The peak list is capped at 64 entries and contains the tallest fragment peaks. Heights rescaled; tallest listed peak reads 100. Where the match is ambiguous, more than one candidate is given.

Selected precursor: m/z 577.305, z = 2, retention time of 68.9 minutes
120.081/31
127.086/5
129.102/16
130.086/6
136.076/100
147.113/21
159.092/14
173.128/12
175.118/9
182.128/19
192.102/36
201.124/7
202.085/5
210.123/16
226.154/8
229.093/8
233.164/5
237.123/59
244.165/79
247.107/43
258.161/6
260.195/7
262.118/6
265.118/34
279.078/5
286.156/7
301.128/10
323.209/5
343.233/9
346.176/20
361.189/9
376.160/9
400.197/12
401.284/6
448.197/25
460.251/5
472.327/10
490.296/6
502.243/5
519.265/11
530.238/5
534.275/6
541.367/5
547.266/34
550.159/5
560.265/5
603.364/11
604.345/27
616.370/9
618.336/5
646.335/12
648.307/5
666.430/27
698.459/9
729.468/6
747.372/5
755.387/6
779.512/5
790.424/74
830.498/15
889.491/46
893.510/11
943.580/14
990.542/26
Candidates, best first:
1) YTVWNFVPK: 0.99
Modifications: none; Calculated mass: 1152.5968 Da; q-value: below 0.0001; Protein: Phospholipid-transporting ATPase IF (ATP11B, Q9Y2G3); Position in protein: 49-57; Observed mass: 1152.595 Da
Marked peaks: 120.081 immonium F, 129.102 y1-H2O, 130.086 y1-NH3, 136.076 immonium Y, 147.113 y1, 159.092 immonium W, 173.128 int TV-CO, 201.124 int TV, 226.154 y2-H2O, 237.123 a2, 244.165 y2, 247.107 b2-H2O, 258.161 int VW-CO, 262.118 int NF, 265.118 b2, 286.156 int VW, 301.128 int WN, 343.233 y3, 346.176 b3-H2O, 361.189 int NFV, 400.197 int VWN, 448.197 int WNF, 490.296 y4, 547.266 int VWNF, 604.345 y5, 790.424 y6, 889.491 y7, 990.542 y8

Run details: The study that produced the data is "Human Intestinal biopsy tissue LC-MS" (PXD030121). The sample is from Homo sapiens. The digest was prepared with trypsin. Data were collected with HCD fragmentation on Orbitrap Exploris 480.